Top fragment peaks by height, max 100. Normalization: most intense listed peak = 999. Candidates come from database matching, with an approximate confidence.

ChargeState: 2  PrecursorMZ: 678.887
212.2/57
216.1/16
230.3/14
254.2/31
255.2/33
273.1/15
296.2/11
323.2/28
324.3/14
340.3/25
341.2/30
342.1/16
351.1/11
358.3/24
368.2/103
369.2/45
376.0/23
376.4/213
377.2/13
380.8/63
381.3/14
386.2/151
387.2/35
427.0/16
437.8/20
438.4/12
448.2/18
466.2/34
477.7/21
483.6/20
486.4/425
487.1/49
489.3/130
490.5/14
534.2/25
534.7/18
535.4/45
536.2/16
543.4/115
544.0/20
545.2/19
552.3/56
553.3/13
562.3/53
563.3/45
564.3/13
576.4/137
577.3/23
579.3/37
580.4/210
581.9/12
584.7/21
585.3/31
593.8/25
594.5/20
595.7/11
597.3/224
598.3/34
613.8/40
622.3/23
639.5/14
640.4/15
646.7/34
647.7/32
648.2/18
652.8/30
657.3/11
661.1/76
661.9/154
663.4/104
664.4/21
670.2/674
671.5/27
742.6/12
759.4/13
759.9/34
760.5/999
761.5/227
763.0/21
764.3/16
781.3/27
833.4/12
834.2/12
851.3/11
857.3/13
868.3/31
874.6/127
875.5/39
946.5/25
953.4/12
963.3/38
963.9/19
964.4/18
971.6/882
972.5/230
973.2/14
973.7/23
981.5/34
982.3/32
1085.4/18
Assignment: IGTNPNPSSLK(+229.16)
Confidence: firm
Calculated mass: 1355.7612 Da
Cleavages seen: 8 of 10
From protein: Photosystem I reaction center subunit II (psaD, B1X522)
Order not shown by the fragments: I1-T3
Fragment matches:
y1: 376.4
y2: 489.3
y3: 576.4
y4: 663.4
y5: 760.5
y5++: 380.8
y6: 874.6
y6++: 437.8
y7: 971.6
y7++: 486.4
y8++: 543.4
b4: 386.2
b6: 597.3
b10: 981.5
b3-H2O: 254.2
b4-H2O: 368.2
b5-NH3: 466.2
b6-H2O: 579.3
b6-NH3: 580.4
precursor-H2O++: 670.2
y1 iso1: 377.2
b4 iso1: 387.2
y2 iso1: 490.5
y3 iso1: 577.3
b6 iso1: 598.3
y4 iso1: 664.4
y5 iso1: 761.5
y6 iso1: 875.5
y7 iso1: 972.5

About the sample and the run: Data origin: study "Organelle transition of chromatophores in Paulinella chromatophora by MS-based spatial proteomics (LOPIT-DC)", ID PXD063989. The sample was sourced from Paulinella chromatophora. The sample: material: cells; channels: 10 differential centrifugation fractions plus whole cell lysate. Protein digestion was performed with trypsin. The mass spectrometer used was Orbitrap Fusion Lumos, with CID as the fragmentation method. Expect fragment mass errors of up to 0.5 m/z.